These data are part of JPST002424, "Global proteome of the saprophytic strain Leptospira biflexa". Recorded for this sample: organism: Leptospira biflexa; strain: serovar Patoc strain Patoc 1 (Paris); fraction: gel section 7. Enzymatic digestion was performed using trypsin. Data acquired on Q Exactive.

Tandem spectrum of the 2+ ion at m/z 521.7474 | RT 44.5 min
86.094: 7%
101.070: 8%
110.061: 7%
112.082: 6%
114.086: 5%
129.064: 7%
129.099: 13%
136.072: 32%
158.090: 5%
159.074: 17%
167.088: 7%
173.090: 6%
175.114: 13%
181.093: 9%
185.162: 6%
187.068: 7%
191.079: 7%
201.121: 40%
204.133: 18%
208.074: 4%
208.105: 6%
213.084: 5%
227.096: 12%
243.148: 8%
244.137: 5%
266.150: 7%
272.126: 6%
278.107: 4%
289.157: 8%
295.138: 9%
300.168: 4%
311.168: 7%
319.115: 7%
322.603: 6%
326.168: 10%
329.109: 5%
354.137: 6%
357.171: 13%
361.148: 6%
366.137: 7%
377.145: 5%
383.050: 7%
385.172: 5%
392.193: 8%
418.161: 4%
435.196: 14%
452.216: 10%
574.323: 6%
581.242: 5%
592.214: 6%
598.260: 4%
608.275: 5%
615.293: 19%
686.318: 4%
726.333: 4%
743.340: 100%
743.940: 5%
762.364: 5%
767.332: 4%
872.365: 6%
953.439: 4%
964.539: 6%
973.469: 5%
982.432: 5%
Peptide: ADLGAYYNR, probability 98%
Chemical formula: C46H67N13O15
Calculated mass: 1041.4880 Da
Precursor mass error: -7.4 ppm
Precursor neutral mass: 1041.480 Da
Stretches of unproven order: A1-D2, N8-R9
Fragment ions: imm. L/I = 86.094, imm. Y = 136.072, y(1)-NH3 = 158.090, a(2) = 159.074, b(2) = 187.068, y(2) = 289.157, b(4) = 357.171, y(3)-NH3 = 435.196, y(3) = 452.216, y(4)-NH3 = 598.260, y(4) = 615.293, y(5) = 686.318, y(6)-NH3 = 726.333, y(6) = 743.340, y(8)-H2O = 953.439